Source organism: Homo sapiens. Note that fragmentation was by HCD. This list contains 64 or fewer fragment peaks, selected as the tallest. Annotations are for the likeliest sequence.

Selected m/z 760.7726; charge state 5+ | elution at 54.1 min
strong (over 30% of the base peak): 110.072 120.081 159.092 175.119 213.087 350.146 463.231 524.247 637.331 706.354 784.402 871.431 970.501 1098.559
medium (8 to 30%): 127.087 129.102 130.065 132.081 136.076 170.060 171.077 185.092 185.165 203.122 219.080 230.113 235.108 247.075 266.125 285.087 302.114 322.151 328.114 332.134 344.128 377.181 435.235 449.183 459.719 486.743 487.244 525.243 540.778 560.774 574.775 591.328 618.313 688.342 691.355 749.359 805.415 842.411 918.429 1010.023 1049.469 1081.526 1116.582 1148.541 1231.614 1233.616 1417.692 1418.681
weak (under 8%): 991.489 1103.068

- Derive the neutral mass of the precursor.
  That works out to 3798.827 Da: (m/z − 1.00728) × 5.

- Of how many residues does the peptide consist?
  31 amino acid residues.

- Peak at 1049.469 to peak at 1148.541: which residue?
  The residue matching the gap of 99.072 is valine (V), residue mass 99.068.

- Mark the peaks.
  [(175.12, "y1"), (377.18, "y3"), (524.25, "y4"), (637.33, "y5"), (784.40, "y6"), (871.43, "y7"), (970.50, "y8"), (1098.56, "y9"), (618.31, "y10++"), (1233.62, "y20++"), (213.09, "b2"), (350.15, "b3"), (463.23, "b4"), (591.33, "b5"), (706.35, "b6"), (918.43, "b8"), (459.72, "b8++"), (1049.47, "b9"), (525.24, "b9++"), (1148.54, "b10"), (574.78, "b10++"), (1081.53, "y9-NH3"), (540.78, "y9-H2O++"), (332.13, "b3-H2O"), (688.34, "b6-H2O"), (185.09, "a2"), (322.15, "a3"), (435.24, "a4"), (219.08, "int DM-CO"), (235.11, "int SF"), (247.08, "int DM"), (266.13, "int HQ"), (302.11, "int WD"), (328.11, "int DPD"), (344.13, "int PDM"), (449.18, "int WDF"), (110.07, "imm(H)"), (120.08, "imm(F)"), (159.09, "imm(W)")]

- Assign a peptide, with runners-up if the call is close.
  (pyro)-QTHLKDPDMVWDFWSLRPESLHQVSFLFSDR
Assignment confidence: 99%

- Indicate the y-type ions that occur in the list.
  y1, y3, y4, y5, y6, y7, y8, y9, y10 and y20.

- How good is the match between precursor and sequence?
  The calculated m/z is 760.7723, so the error is +0.3 ppm.